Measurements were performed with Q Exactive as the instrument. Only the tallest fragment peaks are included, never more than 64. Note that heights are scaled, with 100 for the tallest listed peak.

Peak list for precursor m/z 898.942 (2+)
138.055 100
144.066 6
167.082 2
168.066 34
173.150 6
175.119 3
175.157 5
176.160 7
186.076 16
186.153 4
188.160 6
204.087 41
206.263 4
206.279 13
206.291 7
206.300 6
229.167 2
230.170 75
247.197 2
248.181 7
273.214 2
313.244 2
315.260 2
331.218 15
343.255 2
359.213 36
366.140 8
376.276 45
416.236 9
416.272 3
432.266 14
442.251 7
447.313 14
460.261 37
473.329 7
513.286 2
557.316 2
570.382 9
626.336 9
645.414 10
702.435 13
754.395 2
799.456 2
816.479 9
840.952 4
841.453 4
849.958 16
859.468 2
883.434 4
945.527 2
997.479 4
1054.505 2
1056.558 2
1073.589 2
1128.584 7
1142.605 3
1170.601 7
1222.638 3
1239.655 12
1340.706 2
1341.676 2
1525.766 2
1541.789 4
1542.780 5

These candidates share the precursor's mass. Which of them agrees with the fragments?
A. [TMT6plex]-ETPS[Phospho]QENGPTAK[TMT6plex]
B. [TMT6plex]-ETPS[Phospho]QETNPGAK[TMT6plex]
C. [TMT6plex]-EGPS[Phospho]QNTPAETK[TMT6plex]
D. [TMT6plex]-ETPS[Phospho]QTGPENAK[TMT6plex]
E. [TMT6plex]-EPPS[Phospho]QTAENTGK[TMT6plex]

[TMT6plex]-ETPS[Phospho]QENGPTAK[TMT6plex], choice A.

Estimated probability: 0.99
Peak assignments: 376.276 [y1], 447.313 [y2], 645.414 [y4], 702.435 [y5], 816.479 [y6], 945.527 [y7], 1073.589 [y8], 359.213 [b1], 460.261 [b2], 557.316 [b3], 799.456 [y6-NH3], 1056.558 [y8-NH3], 1142.605 [y9-H3PO4], 1239.655 [y10-H3PO4], 1340.706 [y11-H3PO4], 442.251 [b2-H2O], 626.336 [b4-H3PO4], 754.395 [b5-H3PO4], 883.434 [b6-H3PO4], 997.479 [b7-H3PO4], 1054.505 [b8-H3PO4], 331.218 [a1], 432.266 [a2], 849.958 [precursor-H3PO4²⁺], 230.170 [whole tag]